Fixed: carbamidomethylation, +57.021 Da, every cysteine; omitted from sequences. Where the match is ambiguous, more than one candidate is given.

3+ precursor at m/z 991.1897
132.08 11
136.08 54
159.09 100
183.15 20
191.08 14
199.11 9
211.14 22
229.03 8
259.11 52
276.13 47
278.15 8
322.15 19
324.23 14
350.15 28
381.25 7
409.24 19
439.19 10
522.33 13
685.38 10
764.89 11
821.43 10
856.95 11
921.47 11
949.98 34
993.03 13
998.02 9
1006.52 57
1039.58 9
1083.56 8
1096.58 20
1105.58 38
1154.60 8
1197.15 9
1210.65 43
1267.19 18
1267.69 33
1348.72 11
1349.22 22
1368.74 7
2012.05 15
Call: KEELRGNVLSLECIAEGLPTPIIYWA - 0.90
Modifications: only the fixed ones
Chemical formula: C135H215N33O40S
Monoisotopic mass: 2970.5525 Da
Precursor mass error: -1.8 ppm
Explained intensity: 83%
Bond coverage: 12 of 25
Residues whose order the peaks leave open: K1-L9, S10-E12, P19-T20, P21-I22, W25-A26
Peak identities:
* 276.13 = y2
* 439.19 = y3
* 1039.58 = b9
* 1368.74 = b12
* 764.89 = b13^2
* 821.43 = b14^2
* 856.95 = b15^2
* 921.47 = b16^2
* 949.98 = b17^2
* 2012.05 = b18
* 1006.52 = b18^2
* 1105.58 = b20^2
* 1210.65 = b22^2
* 1267.19 = b23^2
* 1348.72 = b24^2
* 998.02 = b18-17^2
* 1096.58 = b20-18^2
* 183.15 = int LP-28
* 199.11 = int PT
* 211.14 = int LP
* 322.15 = int YW-28
* 324.23 = int PII
* 350.15 = int YW
* 409.24 = int LPTP
* 522.33 = int PTPII
* 136.08 = imm(Y)
* 159.09 = imm(W)
* 1267.69 = b23^2 M+1
* 1349.22 = b24^2 M+1

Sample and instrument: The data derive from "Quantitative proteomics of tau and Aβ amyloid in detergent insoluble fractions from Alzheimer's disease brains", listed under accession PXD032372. The analysed material came from Homo sapiens. The sample: material: frontal cortex; clinical group: Alzheimer's disease. The proteins were cleaved with Lys-N. Setup: Orbitrap Eclipse, HCD.